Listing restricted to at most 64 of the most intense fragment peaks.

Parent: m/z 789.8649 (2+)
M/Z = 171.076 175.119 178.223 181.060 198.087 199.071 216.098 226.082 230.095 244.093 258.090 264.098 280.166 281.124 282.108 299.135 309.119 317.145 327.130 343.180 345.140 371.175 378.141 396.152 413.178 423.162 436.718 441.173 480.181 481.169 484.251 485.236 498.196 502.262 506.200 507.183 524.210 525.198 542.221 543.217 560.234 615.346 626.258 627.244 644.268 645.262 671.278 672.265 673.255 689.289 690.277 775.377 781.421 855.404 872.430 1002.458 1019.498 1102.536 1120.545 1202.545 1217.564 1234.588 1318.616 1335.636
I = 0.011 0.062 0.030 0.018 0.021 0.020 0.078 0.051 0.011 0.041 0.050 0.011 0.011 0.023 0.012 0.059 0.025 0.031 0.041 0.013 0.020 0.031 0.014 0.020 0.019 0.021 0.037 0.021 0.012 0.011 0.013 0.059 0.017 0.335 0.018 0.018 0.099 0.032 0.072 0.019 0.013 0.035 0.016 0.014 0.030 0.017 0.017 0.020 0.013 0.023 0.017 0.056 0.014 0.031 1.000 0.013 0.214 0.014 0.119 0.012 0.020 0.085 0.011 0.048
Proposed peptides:
1) ENTNTFPC(cam)IPTER (99%)
Mods: carbamidomethylation on C8 | Molecular formula: C66H103N19O24S | Theoretical neutral mass: 1577.7144 Da | Error: +0.5 ppm | Backbone bonds with an ion: 9 of 12 | Residues whose order the peaks leave open: E1-N2, P10-E12
Peaks accounted for: y1 at 175.12, a2 at 216.10, b2-H2O at 226.08, int(PC(cam)-CO) at 230.10, b2 at 244.09, int(PC(cam)) at 258.09, a3 at 317.15, b3-H2O at 327.13, b3 at 345.14, int(PC(cam)I) at 371.18, y7(2+) at 436.72, b4-H2O at 441.17, y4-H2O at 484.25, y4-NH3 at 485.24, y4 at 502.26, int(TFPC(cam)) at 506.20, b5-H2O at 542.22, b5-H2O 13C at 543.22, b5 at 560.23, y5 at 615.35, b6-H2O at 689.29, b6-NH3 at 690.28, y6 at 775.38, y7-NH3 at 855.40, y7 at 872.43, y8 at 1019.50, y9-H2O at 1102.54, y9 at 1120.55, y10-NH3 at 1217.56, y10 at 1234.59, y11-NH3 at 1318.62, y11 at 1335.64

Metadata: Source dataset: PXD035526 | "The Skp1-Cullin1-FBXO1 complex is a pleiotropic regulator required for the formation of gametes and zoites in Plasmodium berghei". Sample organism: Plasmodium berghei anka. Sample details: strain: ANKA; extract: anti-HA co-immunoprecipitation.